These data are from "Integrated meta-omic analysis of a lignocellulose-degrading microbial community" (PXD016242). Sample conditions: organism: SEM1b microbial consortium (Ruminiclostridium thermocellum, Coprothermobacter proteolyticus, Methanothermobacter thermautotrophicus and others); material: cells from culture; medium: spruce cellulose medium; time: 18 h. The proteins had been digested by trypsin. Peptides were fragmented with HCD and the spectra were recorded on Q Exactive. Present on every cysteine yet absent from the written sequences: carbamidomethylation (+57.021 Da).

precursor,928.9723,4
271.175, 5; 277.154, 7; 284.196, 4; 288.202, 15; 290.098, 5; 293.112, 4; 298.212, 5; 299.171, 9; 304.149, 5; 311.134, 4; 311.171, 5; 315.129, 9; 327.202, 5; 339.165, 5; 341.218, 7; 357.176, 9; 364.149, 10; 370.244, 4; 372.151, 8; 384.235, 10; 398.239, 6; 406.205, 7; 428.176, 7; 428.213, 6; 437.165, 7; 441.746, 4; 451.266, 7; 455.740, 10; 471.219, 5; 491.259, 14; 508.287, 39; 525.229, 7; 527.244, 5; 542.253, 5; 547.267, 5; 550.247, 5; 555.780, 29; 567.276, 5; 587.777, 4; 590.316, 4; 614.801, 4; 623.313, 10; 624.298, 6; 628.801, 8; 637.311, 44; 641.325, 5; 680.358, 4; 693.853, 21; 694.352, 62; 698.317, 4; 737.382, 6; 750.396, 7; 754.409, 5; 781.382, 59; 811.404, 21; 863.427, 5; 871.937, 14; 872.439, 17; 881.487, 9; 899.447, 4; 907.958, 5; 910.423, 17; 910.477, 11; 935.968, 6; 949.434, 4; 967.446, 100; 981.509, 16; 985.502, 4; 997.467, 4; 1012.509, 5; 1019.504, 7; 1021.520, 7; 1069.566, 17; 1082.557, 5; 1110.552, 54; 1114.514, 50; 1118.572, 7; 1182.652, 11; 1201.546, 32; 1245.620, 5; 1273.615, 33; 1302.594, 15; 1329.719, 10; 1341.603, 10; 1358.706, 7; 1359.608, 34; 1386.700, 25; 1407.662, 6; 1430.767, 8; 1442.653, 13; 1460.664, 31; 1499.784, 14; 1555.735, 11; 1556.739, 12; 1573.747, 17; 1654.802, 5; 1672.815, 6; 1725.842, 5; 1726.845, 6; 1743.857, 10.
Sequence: LNRPSNEVAEYLLNEAGVAVLTGTSFGESGEGYLR (0.90)
Mass error: +5.9 ppm; Bonds covered: 25 of 34; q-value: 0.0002; From protein: Aminotransferase (COPRO5265_1194, B5Y9Q5); Neutral mass: 3711.860 Da
Assignments:
y2+	288.20
y3+	451.27
y4+	508.29
y6+	694.35
y7+	781.38
y8+	910.42
y9+	967.45
y10+	1114.51
y11+	1201.55
y12+	1302.59
y13+	1359.61
y14+	1460.66
y15+	1573.75
y16+	1672.82
y17+	1743.86
b3+	384.24
b7+	811.40
b7++	406.21
b8+	910.48
b8++	455.74
b9+	981.51
b9++	491.26
b10+	1110.55
b10++	555.78
b11+	1273.62
b11++	637.31
b12+	1386.70
b12++	693.85
b13+	1499.78
b13++	750.40
b15++	871.94
b17++	935.97
b18++	985.50
y2-NH3+	271.18
y6-NH3++	339.17
y9-H2O+	949.43
y13-H2O+	1341.60
y14-H2O+	1442.65
y15-H2O+	1555.74
y16-H2O+	1654.80
b10-NH3++	547.27
b11-NH3++	628.80
b15-NH3+	1725.84
b15-NH3++	863.43
b19-NH3++	1012.51
b21-NH3++	1118.57
a10+	1082.56
a11+	1245.62
a12+	1358.71
int YL	277.15
int AVL	284.20
int EY	293.11
int AGVA	299.17
int NEA	315.13
int GVAV	327.20
int LLN	341.22
int LNE	357.18
int AEY	364.15
int NEAG	372.15
int PSNE	428.18
int LNEA	428.21
int PSNEV	527.24
b15++ isotope	872.44
y15-H2O+ isotope	1556.74
b15-NH3+ isotope	1726.85